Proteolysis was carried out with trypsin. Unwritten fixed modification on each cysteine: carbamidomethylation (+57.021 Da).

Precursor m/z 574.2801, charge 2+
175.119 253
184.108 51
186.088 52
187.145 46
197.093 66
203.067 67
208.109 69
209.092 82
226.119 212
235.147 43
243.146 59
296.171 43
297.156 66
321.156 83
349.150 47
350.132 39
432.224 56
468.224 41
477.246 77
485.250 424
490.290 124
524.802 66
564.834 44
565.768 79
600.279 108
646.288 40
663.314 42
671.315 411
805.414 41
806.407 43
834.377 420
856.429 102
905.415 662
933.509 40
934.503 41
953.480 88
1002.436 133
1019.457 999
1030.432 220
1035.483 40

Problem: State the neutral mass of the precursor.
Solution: 1146.546 Da; that is (m/z − 1.00728) times 2.

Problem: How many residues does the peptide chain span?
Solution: 9 residues long.

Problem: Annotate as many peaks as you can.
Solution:
175.119: y1 +R
485.250: y3 +FY
600.279: y4 +D
671.315: y5 +A
834.377: y6 +Y
905.415: y7 +A
1019.457: y8 +N
243.146: b2 +KN
477.246: b4 +AY
663.314: b6 +AD
321.156: y2-NH3
468.224: y3-NH3
1002.436: y8-NH3
226.119: b2-NH3
296.171: b3-H2O
297.156: b3-NH3
646.288: b6-NH3
565.768: precursor-NH3(2+)
186.088: NA internal
349.150: NAY internal
350.132: YAD internal

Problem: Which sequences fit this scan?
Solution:
  KNAYADFYR (confidence 99%)

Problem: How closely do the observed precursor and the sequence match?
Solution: The theoretical value, m/z 574.2802, yields a relative error of -0.1 ppm.

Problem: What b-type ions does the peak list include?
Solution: b2, b4 and b6.